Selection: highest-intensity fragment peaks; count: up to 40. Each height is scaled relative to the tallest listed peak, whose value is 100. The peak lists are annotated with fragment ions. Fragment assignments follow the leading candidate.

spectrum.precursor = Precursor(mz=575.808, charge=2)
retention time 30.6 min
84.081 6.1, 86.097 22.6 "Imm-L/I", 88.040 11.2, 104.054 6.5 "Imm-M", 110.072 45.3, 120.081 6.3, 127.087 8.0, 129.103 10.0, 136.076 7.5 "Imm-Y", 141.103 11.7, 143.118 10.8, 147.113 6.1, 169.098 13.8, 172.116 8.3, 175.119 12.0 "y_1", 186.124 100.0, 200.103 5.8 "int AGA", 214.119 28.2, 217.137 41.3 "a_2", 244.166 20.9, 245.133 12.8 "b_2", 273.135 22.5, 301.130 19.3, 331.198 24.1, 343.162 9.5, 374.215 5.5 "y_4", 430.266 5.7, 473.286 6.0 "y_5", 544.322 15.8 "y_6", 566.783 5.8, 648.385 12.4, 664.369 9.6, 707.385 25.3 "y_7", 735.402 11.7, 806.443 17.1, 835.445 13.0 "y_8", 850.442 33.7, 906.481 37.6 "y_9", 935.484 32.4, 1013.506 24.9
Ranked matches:
1) MIAQYAVAGAR (99%)
Cleavages seen: 7 of 10
Precursor neutral mass: 1149.601 Da

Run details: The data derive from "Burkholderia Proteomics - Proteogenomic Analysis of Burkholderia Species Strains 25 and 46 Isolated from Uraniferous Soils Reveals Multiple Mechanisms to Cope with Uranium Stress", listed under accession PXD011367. Organism(s): Burkholderia sp. H5.7(2011). Enzyme: trypsin. What were the spectra measured on? Q Exactive.